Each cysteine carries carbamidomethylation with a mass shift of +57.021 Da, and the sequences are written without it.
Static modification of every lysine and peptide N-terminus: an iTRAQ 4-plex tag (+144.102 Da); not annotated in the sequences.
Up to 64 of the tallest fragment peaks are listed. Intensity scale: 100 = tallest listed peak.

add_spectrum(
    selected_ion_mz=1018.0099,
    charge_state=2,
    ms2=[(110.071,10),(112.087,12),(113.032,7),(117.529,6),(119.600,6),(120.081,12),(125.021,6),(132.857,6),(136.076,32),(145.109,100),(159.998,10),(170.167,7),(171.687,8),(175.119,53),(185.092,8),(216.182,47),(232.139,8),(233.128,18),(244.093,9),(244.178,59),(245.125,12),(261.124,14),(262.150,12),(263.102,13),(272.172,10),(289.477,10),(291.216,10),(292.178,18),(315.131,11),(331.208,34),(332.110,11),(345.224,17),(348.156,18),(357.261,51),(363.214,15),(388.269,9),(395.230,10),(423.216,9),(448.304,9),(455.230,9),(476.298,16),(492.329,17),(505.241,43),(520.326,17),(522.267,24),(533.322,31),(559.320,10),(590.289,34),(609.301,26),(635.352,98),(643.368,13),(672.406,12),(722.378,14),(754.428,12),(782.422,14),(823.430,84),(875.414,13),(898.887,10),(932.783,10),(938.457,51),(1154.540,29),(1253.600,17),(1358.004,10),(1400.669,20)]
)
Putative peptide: VLYDFVTDDTISPYSR 0.99
Mods: only the fixed ones; Formula: C90[13C]3H139N20[15N]O30; Theoretical neutral mass: 2034.0068 Da; Error: -0.7 ppm; Matched intensity: 69%; Bonds covered: 13 of 15; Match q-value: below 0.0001; Neutral mass: 2034.005 Da
Ion assignments: 112.087 imm(R-NH3), 120.081 imm(F), 136.076 imm(Y), 145.109 tag ion, 175.119 y1, 185.092 int SP, 216.182 a1, 233.128 int PY-CO, 244.178 b1, 245.125 y2-NH3, 261.124 int PY, 262.150 y2, 263.102 int DF, 332.110 int TDD, 348.156 int SPY, 357.261 b2, 492.329 a3, 505.241 y4-NH3, 520.326 b3, 522.267 y4, 609.301 y5, 635.352 b4, 722.378 y6, 754.428 a5, 782.422 b5, 823.430 y7, 938.457 y8, 1154.540 y10, 1253.600 y11, 1400.669 y12

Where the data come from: The sample is from Mus musculus. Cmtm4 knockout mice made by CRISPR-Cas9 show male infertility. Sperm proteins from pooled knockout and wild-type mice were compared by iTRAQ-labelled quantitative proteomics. Conditions of this sample: material: sperm; itraq mix: Cmtm4 knockout and wild type. The protease here was trypsin. The mass spectrometer used for acquisition was Q Exactive.